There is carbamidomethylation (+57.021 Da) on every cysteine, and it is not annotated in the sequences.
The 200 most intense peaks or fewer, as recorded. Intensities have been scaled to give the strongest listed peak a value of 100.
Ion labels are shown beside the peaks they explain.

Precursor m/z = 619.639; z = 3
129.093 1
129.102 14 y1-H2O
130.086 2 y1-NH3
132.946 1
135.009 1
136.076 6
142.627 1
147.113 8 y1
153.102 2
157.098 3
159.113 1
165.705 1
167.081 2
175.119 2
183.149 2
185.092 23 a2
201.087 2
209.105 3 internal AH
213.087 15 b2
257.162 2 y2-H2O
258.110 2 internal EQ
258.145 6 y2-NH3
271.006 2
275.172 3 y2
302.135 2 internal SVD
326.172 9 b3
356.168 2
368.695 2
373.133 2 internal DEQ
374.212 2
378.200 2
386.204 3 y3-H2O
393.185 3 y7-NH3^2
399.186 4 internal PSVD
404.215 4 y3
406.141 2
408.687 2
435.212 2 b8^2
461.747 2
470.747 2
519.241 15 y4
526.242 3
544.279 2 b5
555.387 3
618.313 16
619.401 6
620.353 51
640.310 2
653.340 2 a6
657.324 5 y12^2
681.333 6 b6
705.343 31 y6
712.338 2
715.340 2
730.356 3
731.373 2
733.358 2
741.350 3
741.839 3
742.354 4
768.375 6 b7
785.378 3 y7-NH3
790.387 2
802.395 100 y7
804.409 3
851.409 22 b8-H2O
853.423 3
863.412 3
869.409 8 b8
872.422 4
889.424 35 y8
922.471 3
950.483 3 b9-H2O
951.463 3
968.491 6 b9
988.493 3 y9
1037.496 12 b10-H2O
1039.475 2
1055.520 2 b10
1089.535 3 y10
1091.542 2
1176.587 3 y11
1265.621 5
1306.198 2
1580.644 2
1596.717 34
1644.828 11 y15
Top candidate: DPLFAHSTVSPSVDEQK
Match probability: 99%
Modifications: none | Theoretical neutral mass: 1855.8952 Da | Bonds covered: 13 of 16 | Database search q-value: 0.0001 | Observed mass: 1855.895 Da

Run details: Species listed for the study: Spodoptera frugiperda and Trichoplusia ni. The digest was prepared with trypsin. The peak lists were processed by MaxQuant, which moves fragments of known charge to their 1+ m/z.